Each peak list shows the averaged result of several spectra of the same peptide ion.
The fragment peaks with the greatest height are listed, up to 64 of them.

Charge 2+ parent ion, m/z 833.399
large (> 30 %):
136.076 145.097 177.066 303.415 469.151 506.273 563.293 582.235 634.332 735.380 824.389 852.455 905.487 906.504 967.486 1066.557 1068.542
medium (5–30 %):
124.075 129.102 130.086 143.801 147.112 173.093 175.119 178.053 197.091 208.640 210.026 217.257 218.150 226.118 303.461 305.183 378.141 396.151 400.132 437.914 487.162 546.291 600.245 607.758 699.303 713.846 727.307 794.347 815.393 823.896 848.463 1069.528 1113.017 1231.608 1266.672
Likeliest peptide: Q[-17.0265]QC[+57.0215]SLVDGKNTFSAK
Estimated confidence: 99%
Mods: cyclisation to pyroglutamate on Q1 and carbamidomethylation on C3 | Molecular formula: C70H112N20O25S | Backbone bonds with an ion: 9 of 14 | Protein: Glucose-1-phosphatase (agp, P19926) | Residues: 200-214 | Taxon: Escherichia coli
Peak labels: 129.10 (y1-H2O); 130.09 (y1-NH3); 147.11 (y1); 218.15 (y2); 305.18 (y3); 400.13 (b3); 469.15 (b4-H2O); 487.16 (b4); 582.24 (b5-H2O); 600.25 (b5); 713.85 (y13 2+); 824.39 (precursor-H2O 2+); 852.46 (y8); 967.49 (y9); 1066.56 (y10); 1266.67 (y12)

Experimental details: The sample derives from Escherichia coli. Fragmentation: HCD.